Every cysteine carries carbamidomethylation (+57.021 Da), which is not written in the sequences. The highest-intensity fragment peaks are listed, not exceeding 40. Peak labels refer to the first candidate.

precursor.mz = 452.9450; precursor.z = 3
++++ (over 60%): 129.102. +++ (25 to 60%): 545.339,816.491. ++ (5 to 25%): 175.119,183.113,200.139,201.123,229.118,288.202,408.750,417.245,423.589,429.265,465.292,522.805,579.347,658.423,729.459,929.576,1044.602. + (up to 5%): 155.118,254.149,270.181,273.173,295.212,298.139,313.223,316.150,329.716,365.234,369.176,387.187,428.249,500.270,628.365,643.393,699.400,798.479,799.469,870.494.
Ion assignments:
175.119,y1
183.113,b2-NH3
200.139,b2
201.123,IS internal
229.118,LD internal
273.173,y4 2+
288.202,y2
295.212,b3-H2O
298.139,DIS-H2O internal
313.223,b3
316.150,DIS internal
329.716,y5 2+
365.234,y6 2+
387.187,DISA internal
408.750,y7 2+
417.245,y3
428.249,b4
429.265,y11 3+
465.292,y8 2+
522.805,y9 2+
545.339,y4
579.347,y10 2+
628.365,b6
643.393,y11 2+
658.423,y5
699.400,b7
729.459,y6
798.479,y7-H2O
799.469,y7-NH3
816.491,y7
929.576,y8
1044.602,y9
Likeliest peptide: AKLDISAIKEIR (very strong)
Modifications: none
Chemical formula: C60H109N17O18
Theoretical neutral mass: 1355.8136 Da
Mass error: -0.4 ppm
Intensity explained: 72%
From protein: Inactive phospholipase C-like protein 1 (PLCL1, Q15111)
Neutral mass: 1355.813 Da
Order taken from the database: none

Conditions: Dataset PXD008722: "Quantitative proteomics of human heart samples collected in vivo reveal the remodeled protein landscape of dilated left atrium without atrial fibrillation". The sample was taken from Homo sapiens. Experimental condition: material: right atrium biopsy; clinical group: mitral valve regurgitation; fraction: 11. Digested with trypsin. Note that the data were acquired on Q Exactive with HCD fragmentation.